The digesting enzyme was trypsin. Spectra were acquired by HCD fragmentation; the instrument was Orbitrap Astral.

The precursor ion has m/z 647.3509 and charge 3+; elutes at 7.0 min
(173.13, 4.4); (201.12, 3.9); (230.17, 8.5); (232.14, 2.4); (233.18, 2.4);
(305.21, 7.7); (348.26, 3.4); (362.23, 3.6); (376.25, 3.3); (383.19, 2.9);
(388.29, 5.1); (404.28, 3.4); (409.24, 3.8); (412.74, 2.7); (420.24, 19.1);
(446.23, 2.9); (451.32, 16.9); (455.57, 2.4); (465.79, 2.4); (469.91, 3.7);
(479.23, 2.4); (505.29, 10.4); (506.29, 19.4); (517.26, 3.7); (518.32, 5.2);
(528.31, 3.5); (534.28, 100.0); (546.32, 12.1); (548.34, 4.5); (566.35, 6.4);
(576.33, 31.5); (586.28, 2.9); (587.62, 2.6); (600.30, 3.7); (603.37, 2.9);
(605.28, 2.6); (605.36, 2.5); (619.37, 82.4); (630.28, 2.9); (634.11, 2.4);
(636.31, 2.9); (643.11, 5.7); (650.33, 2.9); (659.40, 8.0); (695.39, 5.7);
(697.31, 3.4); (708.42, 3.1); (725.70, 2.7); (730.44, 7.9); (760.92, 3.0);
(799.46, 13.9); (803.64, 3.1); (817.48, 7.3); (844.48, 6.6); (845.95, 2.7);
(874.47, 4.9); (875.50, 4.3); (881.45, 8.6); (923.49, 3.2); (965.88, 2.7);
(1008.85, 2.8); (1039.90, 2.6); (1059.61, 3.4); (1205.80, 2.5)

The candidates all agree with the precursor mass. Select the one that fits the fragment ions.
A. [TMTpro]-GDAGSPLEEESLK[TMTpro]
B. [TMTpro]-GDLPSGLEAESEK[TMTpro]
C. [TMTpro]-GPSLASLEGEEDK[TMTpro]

Answer: C ([TMTpro]-GPSLASLEGEEDK[TMTpro]). Matched b and y ions: 3 for A, 2 for B and 10 for C.

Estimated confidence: high
Explained peaks: 451.32 -> y1+, 566.35 -> y2+, 695.39 -> y3+, 881.45 -> y5+, 362.23 -> b1+, 546.32 -> b3+, 659.40 -> b4+, 730.44 -> b5+, 817.48 -> b6+, 1059.61 -> b8+, 548.34 -> y2-H2O+, 528.31 -> b3-H2O+, 799.46 -> b6-H2O+, 518.32 -> a3+, 305.21 -> cleaved tag